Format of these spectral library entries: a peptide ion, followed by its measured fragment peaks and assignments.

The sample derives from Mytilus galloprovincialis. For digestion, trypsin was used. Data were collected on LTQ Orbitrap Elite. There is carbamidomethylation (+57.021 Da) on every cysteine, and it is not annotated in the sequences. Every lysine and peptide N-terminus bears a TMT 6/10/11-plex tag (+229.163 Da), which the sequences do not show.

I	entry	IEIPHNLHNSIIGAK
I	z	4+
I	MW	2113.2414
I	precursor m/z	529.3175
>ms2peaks
101.071 25 / 104.785 23 / 110.071 654 imm(H) /
113.714 24 / 114.294 23 / 120.081 111 /
122.863 28 / 132.142 47 / 135.885 28 /
135.944 28 / 136.076 91 / 162.432 41 /
167.093 36 / 171.112 32 / 175.119 64 /
176.160 31 / 188.159 55 / 202.083 29 /
209.879 29 / 223.155 51 / 230.171 599 tag ion /
248.181 385 / 251.248 666 / 252.109 69 /
253.254 52 / 257.255 871 / 261.269 999 /
263.681 29 / 269.762 29 / 276.548 40 /
280.300 29 / 292.635 32 / 293.628 30 /
299.656 30 / 315.260 69 a1 / 343.255 153 b1 /
365.238 38 / 376.276 377 y1 / 429.091 34 /
432.092 46 / 447.313 90 y2 / 456.337 77 /
472.297 436 b2 / 489.360 138 / 504.335 871 y3 /
536.625 36 / 585.380 526 b3 / 588.427 50 /
603.403 85 / 607.477 40 / 617.419 409 y4 /
632.645 38 / 659.696 38 / 663.355 48 /
669.786 36 / 716.487 161 / 758.697 43 /
788.806 44 / 789.025 51 / 800.378 88 /
820.495 40 / 900.602 76 / 900.794 42 /
901.609 449 / 903.618 39 / 904.613 107 /
908.839 46 / 925.558 43 / 932.620 55 /
933.528 91 b6 / 961.016 46 / 1014.412 47 /
1046.619 102 b7 / 1256.053 56 / 1270.702 63 /
1339.455 49 / 1506.798 58 / 1572.967 58 /
1597.650 59 / 1620.766 65 / 1757.534 65 /
1838.069 65
Confidence in the match: 99%

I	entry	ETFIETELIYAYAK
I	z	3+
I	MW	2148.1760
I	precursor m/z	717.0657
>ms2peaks
102.054 198 imm(E) / 102.337 88 / 104.905 96 /
110.071 321 / 111.048 94 / 111.081 74 /
114.856 94 / 120.080 130 imm(F) / 122.767 102 /
124.718 83 / 132.973 135 / 135.909 89 /
136.076 281 imm(Y) / 143.654 89 / 148.636 90 /
150.093 94 / 159.634 107 / 165.066 103 /
172.674 110 / 182.473 107 / 194.230 125 /
210.267 102 / 212.210 102 / 215.854 91 /
223.430 105 / 231.099 102 internal-ET / 243.784 101 /
251.248 272 / 255.261 357 / 259.274 386 /
266.230 104 / 352.314 133 / 364.196 130 /
376.276 310 y1 / 390.472 114 / 395.213 158 /
406.810 128 / 429.089 115 / 447.315 169 y2 /
558.704 143 / 572.814 147 / 607.332 445 b3 /
610.377 389 y3 / 628.243 135 / 681.413 248 y4 /
684.065 153 / 692.787 180 / 713.262 149 /
720.413 606 b4 / 844.473 393 y5 / 849.452 265 b5 /
924.043 163 / 932.501 215 b6-18 / 939.170 248 /
942.724 190 / 963.305 172 / 972.877 150 /
1040.581 173 / 1061.532 279 b7-18 / 1079.540 999 b7 /
1107.351 163 / 1192.626 269 b8 / 1361.124 184 /
1851.196 215
Confidence in the match: 99%

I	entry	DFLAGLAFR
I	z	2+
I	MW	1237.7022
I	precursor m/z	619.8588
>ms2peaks
110.071 60 / 116.071 41 / 120.081 242 imm(F) /
143.118 20 / 158.092 82 y1-17 / 165.624 13 /
172.274 12 / 175.119 229 y1 / 175.157 17 /
181.936 14 / 188.160 42 / 188.700 13 /
190.098 35 / 191.118 65 internal-AF-28 / 192.539 12 /
195.129 12 / 197.997 12 / 206.140 12 /
213.293 12 / 219.114 22 internal-AF / 230.170 167 tag ion /
233.662 14 / 242.149 72 internal-LAG / 248.180 32 /
251.247 383 / 253.241 380 / 255.248 39 /
257.255 346 / 259.262 49 / 259.274 670 /
261.160 21 internal-FL / 268.135 15 / 268.875 12 /
273.212 49 / 287.175 13 / 289.763 13 /
300.276 13 / 305.160 94 y2-17 / 313.186 21 internal-AGLA /
321.014 12 / 322.188 25 y2 / 334.139 23 /
340.272 15 / 345.196 206 b1 / 354.672 14 /
376.198 42 y3-17 / 376.275 35 / 393.224 31 y3 /
420.337 16 / 424.294 19 / 432.261 19 /
434.789 15 / 437.888 18 / 464.270 84 a2 /
474.308 29 / 482.957 16 / 491.695 24 /
492.264 213 b2 / 515.604 15 / 518.297 20 /
531.259 24 / 538.735 17 / 553.115 15 /
563.331 46 y5 / 563.632 16 / 577.353 65 a3 /
578.295 15 / 581.567 21 / 584.305 23 /
587.318 15 / 605.349 215 b3 / 634.366 129 y6 /
648.388 24 a4 / 656.298 16 / 663.385 17 /
676.386 162 b4 / 687.356 19 / 712.421 26 /
732.410 26 / 733.407 734 b5 / 747.451 106 y7 /
768.409 20 / 772.681 18 / 787.372 20 /
818.497 137 a6 / 846.491 244 b6 / 851.023 21 /
894.517 495 y8 / 904.503 21 / 917.524 106 b7 /
978.926 23 / 1009.547 105 / 1063.545 36 /
1064.567 48 / 1080.584 151 / 1081.580 999 /
1083.586 194 / 1178.542 29 / 1223.612 23 /
1234.632 26
Confidence in the match: 99%